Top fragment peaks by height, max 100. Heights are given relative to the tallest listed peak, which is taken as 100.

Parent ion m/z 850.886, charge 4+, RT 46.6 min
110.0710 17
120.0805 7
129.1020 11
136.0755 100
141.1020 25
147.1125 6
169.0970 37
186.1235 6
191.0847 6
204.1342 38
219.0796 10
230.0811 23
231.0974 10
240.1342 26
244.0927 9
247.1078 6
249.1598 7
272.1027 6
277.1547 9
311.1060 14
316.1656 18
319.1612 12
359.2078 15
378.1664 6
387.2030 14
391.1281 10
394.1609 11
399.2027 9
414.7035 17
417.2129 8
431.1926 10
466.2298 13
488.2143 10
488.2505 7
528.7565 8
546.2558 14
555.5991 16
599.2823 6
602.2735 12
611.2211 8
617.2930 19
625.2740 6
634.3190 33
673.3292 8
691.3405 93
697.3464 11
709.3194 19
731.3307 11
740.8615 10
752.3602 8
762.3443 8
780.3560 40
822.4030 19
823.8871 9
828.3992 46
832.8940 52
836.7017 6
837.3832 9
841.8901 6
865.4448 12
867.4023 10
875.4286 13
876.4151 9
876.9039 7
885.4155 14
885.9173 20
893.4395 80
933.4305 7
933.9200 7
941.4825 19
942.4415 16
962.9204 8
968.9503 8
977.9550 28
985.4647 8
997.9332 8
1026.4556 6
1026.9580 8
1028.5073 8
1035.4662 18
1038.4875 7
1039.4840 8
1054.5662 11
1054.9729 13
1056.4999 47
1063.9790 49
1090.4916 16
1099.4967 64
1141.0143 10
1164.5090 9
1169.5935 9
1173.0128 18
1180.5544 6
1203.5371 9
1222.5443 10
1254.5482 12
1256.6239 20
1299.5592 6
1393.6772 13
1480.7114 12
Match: APAFTEYLYM[+15.9949]AGDANSW[+15.9949]SHSDILHGPAFDGK
Estimated confidence: fair, 70%
What each peak is:
ion	m/z
H immonium	110.0710
F immonium	120.0805
y1-18	129.1020
Y immonium	136.0755
a2	141.1020
y1	147.1125
b2	169.0970
y2-18	186.1235
int M[+15.9949]A-28	191.0847
y2	204.1342
int M[+15.9949]A	219.0796
int TE	231.0974
b3	240.1342
int AGD	244.0927
int YL-28	249.1598
int YL	277.1547
int YM[+15.9949]	311.1060
int PAF	316.1656
y3	319.1612
a4	359.2078
int FTE	378.1664
b4	387.2030
int M[+15.9949]AGD	391.1281
int TEY	394.1609
y8(2+)	414.7035
int PAFT	417.2129
int PAFD	431.1926
y4	466.2298
int PAFDG	488.2143
b5	488.2505
int PAFTE	546.2558
b6-18	599.2823
b6	617.2930
y6	634.3190
y7-18	673.3292
y7	691.3405
y13(2+)	697.3464
int PAFTEY	709.3194
y14(2+)	740.8615
a7	752.3602
b7-18	762.3443
b7	780.3560
y8	828.3992
y15-18(2+)	832.8940
y23(3+)	836.7017
a8	865.4448
b8-18	875.4286
y16-18(2+)	876.4151
y16-17(2+)	876.9039
y16(2+)	885.4155
y16(2+)+i	885.9173
b8	893.4395
y17-18(2+)	933.4305
y17-17(2+)	933.9200
y9	941.4825
y17(2+)	942.4415
y18-18(2+)	968.9503
y18(2+)	977.9550
y19-18(2+)	1026.4556
y19-17(2+)	1026.9580
a9	1028.5073
y19(2+)	1035.4662
b9-18	1038.4875
b9-18+i	1039.4840
y10	1054.5662
y20-18(2+)	1054.9729
b9	1056.4999
y20(2+)	1063.9790
y21-18(2+)	1090.4916
y21(2+)	1099.4967
y22-64(2+)	1141.0143
y22-17(2+)	1164.5090
y11	1169.5935
y22(2+)	1173.0128
b10	1203.5371
y23-64(2+)	1222.5443
y23(2+)	1254.5482
y12	1256.6239
y13	1393.6772
y14	1480.7114

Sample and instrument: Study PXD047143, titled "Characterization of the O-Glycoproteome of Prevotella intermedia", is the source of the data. Origin (species): Prevotella intermedia ATCC 25611 = DSM 20706. Conditions of this sample: strain: ATCC 25611. Protease for the digest: trypsin. Run on Orbitrap Fusion Lumos.